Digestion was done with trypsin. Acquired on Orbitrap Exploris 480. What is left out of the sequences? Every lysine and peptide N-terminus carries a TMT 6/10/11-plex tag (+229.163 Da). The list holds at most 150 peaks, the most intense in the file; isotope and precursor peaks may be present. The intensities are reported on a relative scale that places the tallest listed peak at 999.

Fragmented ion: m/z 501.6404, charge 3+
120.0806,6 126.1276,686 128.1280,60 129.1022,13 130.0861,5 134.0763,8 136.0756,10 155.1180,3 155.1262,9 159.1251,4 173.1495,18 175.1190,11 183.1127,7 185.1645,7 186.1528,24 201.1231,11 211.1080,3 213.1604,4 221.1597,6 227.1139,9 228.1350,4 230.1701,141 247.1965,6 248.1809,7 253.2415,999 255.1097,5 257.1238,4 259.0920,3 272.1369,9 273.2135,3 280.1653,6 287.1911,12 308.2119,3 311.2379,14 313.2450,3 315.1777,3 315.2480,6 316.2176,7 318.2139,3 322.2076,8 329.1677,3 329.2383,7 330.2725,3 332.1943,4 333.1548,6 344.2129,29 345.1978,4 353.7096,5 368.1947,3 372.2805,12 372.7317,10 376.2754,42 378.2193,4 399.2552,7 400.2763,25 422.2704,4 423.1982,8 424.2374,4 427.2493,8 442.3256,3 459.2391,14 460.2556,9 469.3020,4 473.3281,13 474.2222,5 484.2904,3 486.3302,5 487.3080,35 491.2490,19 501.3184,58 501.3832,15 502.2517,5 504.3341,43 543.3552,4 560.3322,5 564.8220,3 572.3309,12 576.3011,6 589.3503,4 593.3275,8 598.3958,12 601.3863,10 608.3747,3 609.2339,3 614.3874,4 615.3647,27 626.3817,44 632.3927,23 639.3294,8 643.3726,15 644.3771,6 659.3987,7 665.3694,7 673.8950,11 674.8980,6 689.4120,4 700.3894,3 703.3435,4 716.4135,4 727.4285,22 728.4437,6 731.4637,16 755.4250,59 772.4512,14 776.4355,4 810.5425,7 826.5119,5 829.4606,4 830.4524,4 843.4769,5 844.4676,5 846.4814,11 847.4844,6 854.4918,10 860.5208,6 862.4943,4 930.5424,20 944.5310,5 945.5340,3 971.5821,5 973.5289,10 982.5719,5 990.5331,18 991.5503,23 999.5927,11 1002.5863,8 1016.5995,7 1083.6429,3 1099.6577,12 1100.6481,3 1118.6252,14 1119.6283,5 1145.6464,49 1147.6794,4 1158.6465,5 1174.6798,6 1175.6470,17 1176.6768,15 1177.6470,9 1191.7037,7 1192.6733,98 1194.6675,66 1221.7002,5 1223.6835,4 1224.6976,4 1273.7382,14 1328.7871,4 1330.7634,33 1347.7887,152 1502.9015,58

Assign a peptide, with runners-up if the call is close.
GLSREVQQK
Estimated probability: 99%

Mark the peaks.
376.2754 y1; 504.3341 y2; 632.3927 y3; 731.4637 y4; 1016.5995 y6; 287.1911 b1; 400.2763 b2; 487.3080 b3; 322.2076 b4++; 772.4512 b5; 615.3647 y3-NH3; 843.4769 y5-NH3; 469.3020 b3-H2O; 626.3817 b4-NH3; 755.4250 b5-NH3; 378.2193 b5-NH3++; 854.4918 b6-NH3; 372.2805 a2; 1502.9015 precursor; 230.1701 tag ion; 126.1276 reporter ion; 128.1280 reporter ion

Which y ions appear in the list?
y1, y2, y3, y4 and y6.

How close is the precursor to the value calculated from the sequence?
Expected m/z 501.6400; deviation +0.8 ppm.

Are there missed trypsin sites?
1 (after R4).